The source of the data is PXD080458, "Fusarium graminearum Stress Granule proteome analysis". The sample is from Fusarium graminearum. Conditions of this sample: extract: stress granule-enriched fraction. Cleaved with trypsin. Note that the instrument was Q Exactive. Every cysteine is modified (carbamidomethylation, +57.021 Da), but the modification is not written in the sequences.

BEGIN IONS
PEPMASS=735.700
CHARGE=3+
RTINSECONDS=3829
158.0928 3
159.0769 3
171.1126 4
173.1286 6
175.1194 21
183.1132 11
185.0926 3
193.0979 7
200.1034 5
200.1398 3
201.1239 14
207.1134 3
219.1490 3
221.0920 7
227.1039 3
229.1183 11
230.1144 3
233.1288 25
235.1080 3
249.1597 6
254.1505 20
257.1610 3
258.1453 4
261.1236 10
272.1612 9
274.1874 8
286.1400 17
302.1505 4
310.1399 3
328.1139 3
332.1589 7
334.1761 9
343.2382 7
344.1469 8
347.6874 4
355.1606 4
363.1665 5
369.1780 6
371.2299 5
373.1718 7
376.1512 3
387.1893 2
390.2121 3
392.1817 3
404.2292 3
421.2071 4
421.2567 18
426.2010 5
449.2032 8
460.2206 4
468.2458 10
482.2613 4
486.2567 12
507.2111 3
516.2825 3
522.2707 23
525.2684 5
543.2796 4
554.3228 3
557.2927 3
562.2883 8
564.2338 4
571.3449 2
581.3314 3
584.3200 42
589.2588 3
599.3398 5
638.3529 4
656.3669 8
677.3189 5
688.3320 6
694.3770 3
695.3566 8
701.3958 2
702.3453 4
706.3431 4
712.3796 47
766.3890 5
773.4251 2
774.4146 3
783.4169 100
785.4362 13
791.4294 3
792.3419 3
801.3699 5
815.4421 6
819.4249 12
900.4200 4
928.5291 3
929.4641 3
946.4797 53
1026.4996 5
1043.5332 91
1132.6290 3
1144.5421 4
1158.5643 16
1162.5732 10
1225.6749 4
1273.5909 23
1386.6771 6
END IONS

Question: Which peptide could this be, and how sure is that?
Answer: LSAVDLGYLDDPYAQYFVR, probability 0.99

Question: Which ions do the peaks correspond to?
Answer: {"y1": 175.1194, "y2": 274.1874, "y3": 421.2567, "y4": 584.3200, "y5": 712.3796, "y6": 783.4169, "y7": 946.4797, "y8": 1043.5332, "y8²⁺": 522.2707, "y9": 1158.5643, "y10": 1273.5909, "y11": 1386.6771, "b2": 201.1239, "b3": 272.1612, "b4": 371.2299, "b5": 486.2567, "b6": 599.3398, "b7": 656.3669, "b8": 819.4249, "b11": 1162.5732, "y1-NH3": 158.0928, "y2-NH3": 257.1610, "y3-NH3": 404.2292, "y5-NH3": 695.3566, "y6-NH3": 766.3890, "y8-NH3": 1026.4996, "b2-H2O": 183.1132, "b3-H2O": 254.1505, "b5-H2O": 468.2458, "b6-H2O": 581.3314, "b7-H2O": 638.3529, "a2": 173.1286, "a6": 571.3449, "a8": 791.4294, "internal-SA": 159.0769, "internal-AV": 171.1126, "internal-GY-CO": 193.0979, "internal-AQ": 200.1034, "internal-YA-CO": 207.1134, "internal-GY": 221.0920, "internal-DL": 229.1183, "internal-PY-CO": 233.1288, "internal-YA": 235.1080, "internal-SAV": 258.1453, "internal-PY": 261.1236, "internal-AVD": 286.1400, "internal-DDP": 328.1139, "internal-PYA": 332.1589, "internal-LGY": 334.1761, "internal-LDD": 344.1469, "internal-YAQ": 363.1665, "internal-SAVD": 373.1718, "internal-DPY": 376.1512, "internal-YLD": 392.1817, "internal-DLGY": 449.2032, "internal-PYAQ": 460.2206, "internal-YLDD": 507.2111}

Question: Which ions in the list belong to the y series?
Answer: y1, y2, y3, y4, y5, y6, y7, y8, y9, y10 and y11.

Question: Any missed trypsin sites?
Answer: The peptide contains none.

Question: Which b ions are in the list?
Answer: b2, b3, b4, b5, b6, b7, b8 and b11.

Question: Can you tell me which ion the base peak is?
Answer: At m/z 783.4169 the ion is y6, which denotes the last 6 residues (AQYFVR), charge 1+.